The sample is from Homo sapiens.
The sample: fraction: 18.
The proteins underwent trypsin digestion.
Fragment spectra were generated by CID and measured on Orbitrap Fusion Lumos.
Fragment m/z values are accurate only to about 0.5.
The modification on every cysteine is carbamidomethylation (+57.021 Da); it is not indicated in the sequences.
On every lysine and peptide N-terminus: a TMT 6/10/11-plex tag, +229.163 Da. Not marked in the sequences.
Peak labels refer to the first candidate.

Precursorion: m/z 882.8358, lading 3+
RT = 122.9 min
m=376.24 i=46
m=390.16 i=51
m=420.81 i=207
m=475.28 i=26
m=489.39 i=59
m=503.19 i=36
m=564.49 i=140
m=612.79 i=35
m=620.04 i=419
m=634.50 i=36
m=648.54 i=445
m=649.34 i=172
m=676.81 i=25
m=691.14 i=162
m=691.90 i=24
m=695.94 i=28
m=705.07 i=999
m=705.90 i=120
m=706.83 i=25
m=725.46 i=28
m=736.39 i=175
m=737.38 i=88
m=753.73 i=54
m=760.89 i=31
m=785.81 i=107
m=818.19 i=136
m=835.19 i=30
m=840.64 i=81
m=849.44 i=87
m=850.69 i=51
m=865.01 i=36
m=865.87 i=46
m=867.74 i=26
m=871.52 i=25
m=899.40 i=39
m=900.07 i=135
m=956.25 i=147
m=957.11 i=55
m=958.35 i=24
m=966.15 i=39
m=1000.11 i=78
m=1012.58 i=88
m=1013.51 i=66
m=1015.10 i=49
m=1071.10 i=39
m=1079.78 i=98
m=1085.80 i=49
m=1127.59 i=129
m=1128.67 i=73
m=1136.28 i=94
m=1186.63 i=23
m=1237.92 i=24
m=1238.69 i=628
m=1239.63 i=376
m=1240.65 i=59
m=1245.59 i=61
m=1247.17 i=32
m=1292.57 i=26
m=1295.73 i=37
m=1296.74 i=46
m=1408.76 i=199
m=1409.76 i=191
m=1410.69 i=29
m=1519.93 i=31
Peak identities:
y1: 376.24
b5²⁺: 420.81
y2: 489.39
b8²⁺: 564.49
b9²⁺: 612.79
y8²⁺: 620.04
b10²⁺: 648.54
y3: 649.34
b11-H2O²⁺: 695.94
b11²⁺: 705.07
b4: 725.46
y4: 736.39
y4 13C: 737.38
b13²⁺: 818.19
b5: 840.64
y5: 849.44
b14²⁺: 899.40
b15²⁺: 956.25
y6: 1012.58
y6 13C: 1013.51
b17²⁺: 1079.78
b8: 1127.59
b8 13C: 1128.67
b18²⁺: 1136.28
y8: 1238.69
y8 13C: 1239.63
b10: 1295.73
b11: 1408.76
b11 13C: 1409.76
y11: 1519.93
Best match: RILIDTGEPAIPEYISCLK 0.99
Molecular formula: C114[13C]8H202N26[15N]2O34S
Error: -0.5 ppm
Cleavages seen: 12 of 18
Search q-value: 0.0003
Species: Homo sapiens
Neutral mass: 2645.486 Da
Order not fixed by the main ion series: R1-I4, T6-E8, P12-E13